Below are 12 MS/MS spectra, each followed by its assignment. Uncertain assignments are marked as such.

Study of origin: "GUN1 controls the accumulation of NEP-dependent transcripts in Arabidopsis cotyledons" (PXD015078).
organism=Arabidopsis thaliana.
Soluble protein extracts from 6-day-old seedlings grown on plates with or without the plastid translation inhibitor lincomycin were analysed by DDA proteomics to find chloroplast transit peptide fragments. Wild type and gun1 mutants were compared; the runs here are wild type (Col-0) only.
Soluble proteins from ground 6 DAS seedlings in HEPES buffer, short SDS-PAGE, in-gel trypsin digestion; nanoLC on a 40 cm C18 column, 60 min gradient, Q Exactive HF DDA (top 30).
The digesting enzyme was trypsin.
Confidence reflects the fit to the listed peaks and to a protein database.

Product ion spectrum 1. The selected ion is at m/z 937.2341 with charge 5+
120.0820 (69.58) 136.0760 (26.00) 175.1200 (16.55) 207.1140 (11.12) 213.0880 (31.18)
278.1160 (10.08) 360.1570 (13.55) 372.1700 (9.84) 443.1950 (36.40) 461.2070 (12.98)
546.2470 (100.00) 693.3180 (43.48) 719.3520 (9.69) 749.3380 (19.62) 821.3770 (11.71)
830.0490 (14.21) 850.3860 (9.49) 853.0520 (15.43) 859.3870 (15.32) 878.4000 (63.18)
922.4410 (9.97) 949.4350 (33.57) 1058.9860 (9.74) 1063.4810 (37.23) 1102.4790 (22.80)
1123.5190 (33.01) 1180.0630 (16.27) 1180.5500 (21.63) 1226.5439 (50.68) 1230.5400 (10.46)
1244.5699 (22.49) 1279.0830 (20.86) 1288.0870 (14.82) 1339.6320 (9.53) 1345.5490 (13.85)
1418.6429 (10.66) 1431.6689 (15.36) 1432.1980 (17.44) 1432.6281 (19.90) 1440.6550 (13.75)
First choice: AYHSLFMHNMC[Carbamidomethyl]IRPTQEELESFGTPDFTIYNAGQFPC[Carbamidomethyl]NR as its M+3 isotope
Probability correct: 90%
Peak labels: 175.1200 y1, 546.2470 y4, 693.3180 y5, 821.3770 y6, 878.4000 y7, 949.4350 y8, 1063.4810 y9, 1226.5439 y10, 1339.6320 y11, 372.1700 b3, 719.3520 b6, 1058.9860 b17^2, 749.3380 b18^3, 1244.5699 b20^2, 830.0490 b20^3, 1288.0870 b21^2, 1279.0830 b21-18^2, 207.1140 a2, 213.0880 internal-PD, 278.1160 internal-YN, 360.1570 internal-PDF, 461.2070 internal-TPDF, 120.0820 imm. F, 136.0760 imm. Y

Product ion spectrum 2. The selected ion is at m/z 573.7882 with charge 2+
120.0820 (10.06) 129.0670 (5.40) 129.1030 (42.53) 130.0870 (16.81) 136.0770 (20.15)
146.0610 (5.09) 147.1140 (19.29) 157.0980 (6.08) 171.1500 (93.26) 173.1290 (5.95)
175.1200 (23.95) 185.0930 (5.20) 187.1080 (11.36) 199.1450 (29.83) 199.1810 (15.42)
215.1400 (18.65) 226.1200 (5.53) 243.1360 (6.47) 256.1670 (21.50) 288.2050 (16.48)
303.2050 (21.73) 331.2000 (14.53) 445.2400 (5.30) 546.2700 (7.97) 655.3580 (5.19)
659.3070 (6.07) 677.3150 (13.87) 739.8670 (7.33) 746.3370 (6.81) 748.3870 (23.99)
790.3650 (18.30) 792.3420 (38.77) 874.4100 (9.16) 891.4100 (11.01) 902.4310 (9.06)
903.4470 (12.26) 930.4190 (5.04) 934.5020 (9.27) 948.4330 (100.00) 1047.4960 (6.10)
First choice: VVGVDS[Formyl]SGDGVK
Probability correct: 45%
Alternatives: VVGVDSS[Formyl]GDGVK (45%)
The doubt is over which residue is modified.
Peak labels for the leading candidate: 147.1140 y1, 303.2050 y3, 677.3150 y7, 792.3420 y8, 891.4100 y9, 948.4330 y10, 1047.4960 y11, 199.1450 b2, 256.1670 b3, 129.1030 y1-18, 130.0870 y1-17, 659.3070 y7-18, 930.4190 y10-18, 171.1500 a2, 157.0980 internal-VG

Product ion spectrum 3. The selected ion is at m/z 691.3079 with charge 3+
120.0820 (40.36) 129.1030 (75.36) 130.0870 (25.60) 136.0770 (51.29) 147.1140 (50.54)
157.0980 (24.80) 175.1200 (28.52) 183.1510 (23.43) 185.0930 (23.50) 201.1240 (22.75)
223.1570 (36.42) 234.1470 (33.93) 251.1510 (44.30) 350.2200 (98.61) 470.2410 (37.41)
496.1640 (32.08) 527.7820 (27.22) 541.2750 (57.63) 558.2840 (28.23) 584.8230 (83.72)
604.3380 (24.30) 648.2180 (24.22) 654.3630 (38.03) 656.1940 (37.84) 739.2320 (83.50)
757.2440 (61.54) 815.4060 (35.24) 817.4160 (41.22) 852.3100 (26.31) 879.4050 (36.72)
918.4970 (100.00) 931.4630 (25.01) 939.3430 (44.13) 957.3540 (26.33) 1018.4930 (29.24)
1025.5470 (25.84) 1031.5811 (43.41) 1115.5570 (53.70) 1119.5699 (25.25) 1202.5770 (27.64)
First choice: C[Pyro-carbamidomethyl]THGGC[Carbamidomethyl]TISPSNYIAHEGK
Probability correct: 70%
Peak labels: 147.1140 y1, 470.2410 y4, 541.2750 y5, 654.3630 y6, 817.4160 y7, 931.4630 y8, 1018.4930 y9, 1115.5570 y10, 558.2840 y10^2, 1202.5770 y11, 496.1640 b5, 656.1940 b6, 757.2440 b7, 957.3540 b9, 129.1030 y1-18, 130.0870 y1-17, 739.2320 b7-18, 852.3100 b8-18, 939.3430 b9-18, 157.0980 internal-SP-28, 185.0930 internal-SP, 201.1240 internal-IS, 136.0770 imm. Y

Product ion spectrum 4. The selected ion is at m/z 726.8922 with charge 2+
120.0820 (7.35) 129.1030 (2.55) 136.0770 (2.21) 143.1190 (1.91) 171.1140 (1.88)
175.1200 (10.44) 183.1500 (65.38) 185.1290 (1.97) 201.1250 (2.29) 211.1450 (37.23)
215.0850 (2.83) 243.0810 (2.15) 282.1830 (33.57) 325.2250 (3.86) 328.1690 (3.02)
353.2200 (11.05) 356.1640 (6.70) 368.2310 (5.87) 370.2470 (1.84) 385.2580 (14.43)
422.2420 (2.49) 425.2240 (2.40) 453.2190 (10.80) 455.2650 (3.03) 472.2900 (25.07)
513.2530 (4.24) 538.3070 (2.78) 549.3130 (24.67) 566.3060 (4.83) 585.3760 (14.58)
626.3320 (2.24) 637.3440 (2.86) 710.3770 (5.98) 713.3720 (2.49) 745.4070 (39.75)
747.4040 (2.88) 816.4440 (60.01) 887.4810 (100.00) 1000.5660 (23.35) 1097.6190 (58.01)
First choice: C[Pyro-carbamidomethyl]VIPLAAC[Carbamidomethyl]ISPIR
Probability correct: 75%
Peak labels: 175.1200 y1, 385.2580 y3, 472.2900 y4, 585.3760 y5, 745.4070 y6, 816.4440 y7, 887.4810 y8, 1000.5660 y9, 1097.6190 y10, 549.3130 y10^2, 243.0810 b2, 356.1640 b3, 453.2190 b4, 566.3060 b5, 637.3440 b6, 368.2310 y3-17, 455.2650 y4-17, 215.0850 a2, 328.1690 a3, 425.2240 a4, 538.3070 a5, 183.1500 internal-IP-28, 185.1290 internal-LA, 201.1250 internal-IS, 211.1450 internal-IP, 282.1830 internal-PLA, 353.2200 internal-PLAA, 513.2530 internal-PLAAC[Carbamidomethyl], 626.3320 internal-PLAAC[Carbamidomethyl]I

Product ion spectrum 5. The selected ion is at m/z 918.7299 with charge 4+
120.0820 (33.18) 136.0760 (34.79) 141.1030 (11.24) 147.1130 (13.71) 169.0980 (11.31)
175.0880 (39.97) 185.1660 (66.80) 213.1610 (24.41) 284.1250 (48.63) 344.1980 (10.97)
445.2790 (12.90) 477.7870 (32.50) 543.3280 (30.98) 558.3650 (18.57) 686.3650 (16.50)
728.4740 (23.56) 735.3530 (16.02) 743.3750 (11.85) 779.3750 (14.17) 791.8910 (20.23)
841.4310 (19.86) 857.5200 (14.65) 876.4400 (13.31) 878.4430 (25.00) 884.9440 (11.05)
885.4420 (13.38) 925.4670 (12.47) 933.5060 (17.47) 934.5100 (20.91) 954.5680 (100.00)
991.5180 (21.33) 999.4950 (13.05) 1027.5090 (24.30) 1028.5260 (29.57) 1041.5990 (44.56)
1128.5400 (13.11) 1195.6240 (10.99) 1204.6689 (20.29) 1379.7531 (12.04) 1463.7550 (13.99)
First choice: VLPADPFVINHPDEHLVSVEGW[Oxidation]YSPEGIIQGIK
Probability correct: 35%
Peak labels: 147.1130 y1, 445.2790 y4, 558.3650 y5, 728.4740 y7, 857.5200 y8, 954.5680 y9, 477.7870 y9^2, 1041.5990 y10, 1204.6689 y11, 1463.7550 y13, 213.1610 b2, 841.4310 b15^2, 185.1660 a2, 141.1030 internal-PA-28, 169.0980 internal-PA, 284.1250 internal-PAD, 344.1980 internal-PFV, 120.0820 imm. F, 136.0760 imm. Y

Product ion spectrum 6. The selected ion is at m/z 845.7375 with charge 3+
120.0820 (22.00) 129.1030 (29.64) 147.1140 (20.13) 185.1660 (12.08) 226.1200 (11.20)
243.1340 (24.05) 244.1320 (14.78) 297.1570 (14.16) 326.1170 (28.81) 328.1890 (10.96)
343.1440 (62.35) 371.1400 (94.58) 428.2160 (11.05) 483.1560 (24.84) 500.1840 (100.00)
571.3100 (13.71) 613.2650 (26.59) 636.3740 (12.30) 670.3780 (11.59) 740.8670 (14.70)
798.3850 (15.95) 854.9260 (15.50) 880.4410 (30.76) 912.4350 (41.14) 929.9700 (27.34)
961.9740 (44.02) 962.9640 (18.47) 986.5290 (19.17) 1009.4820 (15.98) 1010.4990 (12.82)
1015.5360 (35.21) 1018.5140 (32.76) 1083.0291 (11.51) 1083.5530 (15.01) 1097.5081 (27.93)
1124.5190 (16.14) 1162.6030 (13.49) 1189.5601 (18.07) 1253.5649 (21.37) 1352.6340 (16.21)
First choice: C[Carbamidomethyl]N[Ammonia-loss]LELVDLDKVEDEEDKM[Oxidation]TLK
Probability correct: 75%
Peak labels: 147.1140 y1, 636.3740 y5, 880.4410 y7, 1009.4820 y8, 1124.5190 y9, 1253.5649 y10, 1352.6340 y11, 740.8670 y12^2, 798.3850 y13^2, 854.9260 y14^2, 912.4350 y15^2, 961.9740 y16^2, 1018.5140 y17^2, 1083.0291 y18^2, 371.1400 b3, 500.1840 b4, 613.2650 b5, 129.1030 y1-18, 1189.5601 y10-64, 929.9700 y16-64^2, 483.1560 b4-17, 343.1440 a3, 243.1340 internal-LE, 244.1320 internal-DK, 328.1890 internal-LVD

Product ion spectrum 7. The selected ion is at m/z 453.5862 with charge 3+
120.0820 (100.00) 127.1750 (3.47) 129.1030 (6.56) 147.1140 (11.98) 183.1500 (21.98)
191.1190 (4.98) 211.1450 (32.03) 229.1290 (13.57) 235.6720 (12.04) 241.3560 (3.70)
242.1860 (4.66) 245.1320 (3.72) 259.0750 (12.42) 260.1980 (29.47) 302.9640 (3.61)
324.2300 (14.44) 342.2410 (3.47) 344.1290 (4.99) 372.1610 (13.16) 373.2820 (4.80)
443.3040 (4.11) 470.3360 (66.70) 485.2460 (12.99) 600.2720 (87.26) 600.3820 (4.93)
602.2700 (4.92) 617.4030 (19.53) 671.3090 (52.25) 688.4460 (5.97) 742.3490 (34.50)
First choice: M[Oxidation]E[Dehydrated]LIDAAFPLLK
Probability correct: 90%
Peak labels: 147.1140 y1, 260.1980 y2, 373.2820 y3, 470.3360 y4, 235.6720 y4^2, 617.4030 y5, 688.4460 y6, 259.0750 b2, 372.1610 b3, 485.2460 b4, 600.2720 b5, 671.3090 b6, 742.3490 b7, 129.1030 y1-18, 242.1860 y2-18, 600.3820 y5-17, 183.1500 internal-PL-28, 211.1450 internal-PL, 245.1320 internal-FP, 324.2300 internal-PLL, 120.0820 imm. F

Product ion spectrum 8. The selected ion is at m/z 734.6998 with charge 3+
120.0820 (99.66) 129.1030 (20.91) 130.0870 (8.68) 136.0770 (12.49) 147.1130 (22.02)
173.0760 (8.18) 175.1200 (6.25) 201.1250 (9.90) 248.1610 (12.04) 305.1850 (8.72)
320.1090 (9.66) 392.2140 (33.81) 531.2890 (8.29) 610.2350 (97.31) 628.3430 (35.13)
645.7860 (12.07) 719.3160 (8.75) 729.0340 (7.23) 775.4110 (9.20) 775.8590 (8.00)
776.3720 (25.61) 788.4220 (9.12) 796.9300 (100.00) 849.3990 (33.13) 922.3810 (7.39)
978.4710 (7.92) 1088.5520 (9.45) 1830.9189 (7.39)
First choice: M[Oxidation]AFFD[Dehydrated]PSRPQDFLFISGTK
Probability correct: 85%
Taxon: Arabidopsis thaliana
Peak labels: 147.1130 y1, 248.1610 y2, 305.1850 y3, 392.2140 y4, 796.9300 y14^2, 610.2350 b5, 645.7860 b11^2, 719.3160 b12^2, 775.8590 b13^2, 849.3990 b14^2, 129.1030 y1-18, 130.0870 y1-17, 788.4220 y14-17^2, 201.1250 internal-IS, 120.0820 imm. F

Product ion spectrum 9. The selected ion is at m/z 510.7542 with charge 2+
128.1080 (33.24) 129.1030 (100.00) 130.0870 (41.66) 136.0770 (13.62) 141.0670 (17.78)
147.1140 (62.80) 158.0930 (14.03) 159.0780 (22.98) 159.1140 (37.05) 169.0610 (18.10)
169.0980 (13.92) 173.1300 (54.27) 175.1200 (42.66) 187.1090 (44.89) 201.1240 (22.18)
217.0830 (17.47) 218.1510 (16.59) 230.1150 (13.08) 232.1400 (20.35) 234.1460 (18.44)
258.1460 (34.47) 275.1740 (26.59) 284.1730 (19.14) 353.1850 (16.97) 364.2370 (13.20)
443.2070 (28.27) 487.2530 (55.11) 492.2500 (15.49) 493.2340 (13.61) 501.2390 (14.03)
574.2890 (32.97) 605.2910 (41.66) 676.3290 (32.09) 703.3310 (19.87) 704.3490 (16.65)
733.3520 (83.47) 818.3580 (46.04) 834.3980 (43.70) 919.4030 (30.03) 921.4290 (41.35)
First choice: VSTGASS[Formyl]NAAK
Probability correct: 45%
Alternatives: VSTGAS[Formyl]SNAAK (40%)
The doubt is over which residue is modified.
Peak labels for the leading candidate: 147.1140 y1, 218.1510 y2, 605.2910 y6, 676.3290 y7, 733.3520 y8, 834.3980 y9, 921.4290 y10, 187.1090 b2, 129.1030 y1-18, 130.0870 y1-17, 201.1240 y2-17, 169.0980 b2-18, 159.1140 a2, 230.1150 internal-TGA

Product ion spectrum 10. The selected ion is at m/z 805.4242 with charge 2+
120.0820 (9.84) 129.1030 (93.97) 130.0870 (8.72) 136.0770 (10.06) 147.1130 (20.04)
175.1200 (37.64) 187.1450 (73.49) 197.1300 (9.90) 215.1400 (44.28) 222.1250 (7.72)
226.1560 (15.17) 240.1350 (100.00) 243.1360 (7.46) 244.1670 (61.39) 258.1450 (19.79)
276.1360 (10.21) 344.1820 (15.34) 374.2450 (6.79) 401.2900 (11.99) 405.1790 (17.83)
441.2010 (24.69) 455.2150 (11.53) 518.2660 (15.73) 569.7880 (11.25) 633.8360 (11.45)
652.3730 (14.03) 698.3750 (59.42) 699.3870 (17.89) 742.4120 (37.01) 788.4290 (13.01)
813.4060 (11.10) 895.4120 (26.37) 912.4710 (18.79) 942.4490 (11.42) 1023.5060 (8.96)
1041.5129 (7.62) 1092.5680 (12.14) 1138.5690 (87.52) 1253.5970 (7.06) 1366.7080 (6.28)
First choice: TIEKPVEDPS[Formyl]ELPK
Probability correct: 85%
Peak labels: 147.1130 y1, 244.1670 y2, 698.3750 y6, 813.4060 y7, 942.4490 y8, 1041.5129 y9, 1138.5690 y10, 569.7880 y10^2, 633.8360 y11^2, 215.1400 b2, 344.1820 b3, 912.4710 b8, 1253.5970 b11, 129.1030 y1-18, 130.0870 y1-17, 226.1560 y2-18, 1023.5060 y9-18, 197.1300 b2-18, 187.1450 a2, 240.1350 internal-EK-18, 243.1360 internal-IE, 258.1450 internal-EK, 441.2010 internal-PVED, 455.2150 internal-PS[Formyl]EL

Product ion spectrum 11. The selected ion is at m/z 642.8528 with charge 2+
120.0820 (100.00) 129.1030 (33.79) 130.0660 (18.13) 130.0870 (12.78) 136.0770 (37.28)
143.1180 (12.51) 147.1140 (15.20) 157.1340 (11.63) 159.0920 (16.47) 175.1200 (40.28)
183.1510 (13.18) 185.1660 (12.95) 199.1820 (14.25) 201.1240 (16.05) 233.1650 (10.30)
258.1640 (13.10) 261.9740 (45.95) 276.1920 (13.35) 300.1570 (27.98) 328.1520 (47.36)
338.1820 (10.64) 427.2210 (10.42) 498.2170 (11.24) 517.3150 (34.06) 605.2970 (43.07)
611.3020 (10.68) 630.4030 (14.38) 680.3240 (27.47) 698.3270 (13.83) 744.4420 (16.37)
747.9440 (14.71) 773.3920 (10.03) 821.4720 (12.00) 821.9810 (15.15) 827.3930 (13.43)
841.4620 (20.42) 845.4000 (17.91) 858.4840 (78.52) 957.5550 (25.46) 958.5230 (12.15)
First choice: [Formyl]-ADLVNNLGTIAR
Probability correct: 85%
Peak labels: 175.1200 y1, 517.3150 y5, 630.4030 y6, 744.4420 y7, 858.4840 y8, 957.5550 y9, 328.1520 b3, 427.2210 b4, 841.4620 y8-17, 300.1570 a3

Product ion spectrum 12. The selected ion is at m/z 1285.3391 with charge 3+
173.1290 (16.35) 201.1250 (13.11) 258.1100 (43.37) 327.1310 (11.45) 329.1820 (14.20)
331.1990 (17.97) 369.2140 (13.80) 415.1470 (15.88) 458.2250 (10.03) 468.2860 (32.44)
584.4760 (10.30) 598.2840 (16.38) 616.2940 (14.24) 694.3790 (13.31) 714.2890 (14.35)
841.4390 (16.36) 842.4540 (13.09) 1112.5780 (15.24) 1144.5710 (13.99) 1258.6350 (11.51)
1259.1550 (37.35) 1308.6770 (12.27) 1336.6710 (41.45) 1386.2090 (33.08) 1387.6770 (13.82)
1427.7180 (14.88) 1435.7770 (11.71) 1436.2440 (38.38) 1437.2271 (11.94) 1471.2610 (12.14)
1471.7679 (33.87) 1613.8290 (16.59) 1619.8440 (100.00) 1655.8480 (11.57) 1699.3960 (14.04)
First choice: SLQESAPSLAVVGVTGAVGQEFLSVLSDRDFPYSSIK
Probability correct: 90%
Peak labels: 694.3790 y6, 841.4390 y7, 1112.5780 y9, 1427.7180 y12, 1613.8290 y14, 1258.6350 y23^2, 1336.6710 y25^2, 1386.2090 y26^2, 1435.7770 y27^2, 1471.2610 y28^2, 1619.8440 y31^2, 201.1250 b2, 329.1820 b3, 458.2250 b4, 616.2940 b6, 598.2840 b6-18, 173.1290 a2, 258.1100 internal-QE, 369.2140 internal-APSL, 1471.7679 y28^2 13C